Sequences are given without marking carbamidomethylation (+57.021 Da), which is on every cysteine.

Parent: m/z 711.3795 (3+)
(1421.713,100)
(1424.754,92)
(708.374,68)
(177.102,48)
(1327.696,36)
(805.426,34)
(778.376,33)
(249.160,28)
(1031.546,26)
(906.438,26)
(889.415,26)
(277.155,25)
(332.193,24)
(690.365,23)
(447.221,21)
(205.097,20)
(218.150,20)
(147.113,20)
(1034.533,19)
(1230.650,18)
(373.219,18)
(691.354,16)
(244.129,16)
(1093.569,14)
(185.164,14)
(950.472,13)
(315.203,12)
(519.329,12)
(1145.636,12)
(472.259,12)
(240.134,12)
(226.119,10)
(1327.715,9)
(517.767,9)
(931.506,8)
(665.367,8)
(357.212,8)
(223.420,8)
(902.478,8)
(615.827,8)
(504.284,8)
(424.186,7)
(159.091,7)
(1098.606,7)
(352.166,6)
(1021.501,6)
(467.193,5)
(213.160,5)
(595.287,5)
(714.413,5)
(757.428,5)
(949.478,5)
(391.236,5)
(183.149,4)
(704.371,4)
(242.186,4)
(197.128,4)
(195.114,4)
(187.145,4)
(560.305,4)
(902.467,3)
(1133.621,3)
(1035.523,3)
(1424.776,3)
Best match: GFFDKLPPPVKQSMIDNAK, secure
Modifications: none; Calculated monoisotopic mass: 2131.1136 Da; Intensity explained: 63%; Bond coverage: 16 of 18; Protein match: Putative Alpha/beta hydrolase fold (NVIE_007160, A0A060HI25); Order taken from the database: G1-F2, P9-V10
Marked peaks: y1 (147.113) | a2 (177.102) | int(PP) (195.114) | int(PV) (197.128) | b2 (205.097) | y2 (218.150) | int(KL) (242.186) | int(DK) (244.129) | y3 (332.193) | b3 (352.166) | int(DKL) (357.212) | int(PPPV) (391.236) | y4 (447.221) | b4 (467.193) | int(FDKL) (504.284) | y9^2+ (517.767) | int(PPPVK) (519.329) | y5 (560.305) | b5 (595.287) | y11^2+ (615.827) | b6-18 (690.365) | y6 (691.354) | y13-17^2+ (704.371) | b6 (708.374) | y7 (778.376) | b7 (805.426) | y8-17 (889.415) | b8 (902.478) | y8 (906.438) | b17-17^2+ (949.478) | y9 (1034.533) | b10 (1098.606) | y11 (1230.650) | y12 (1327.696) | y13 (1424.754)

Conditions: Taxonomy: Nitrososphaera viennensis EN76. Conditions of this sample: strain: EN76; material: cells; treatment: copper limitation (TETA chelator); time: 13 days; extract: TRIzol protein extract. Protease used: trypsin. Measured on Q Exactive Plus. Note that fragments of known charge are reported as if singly charged.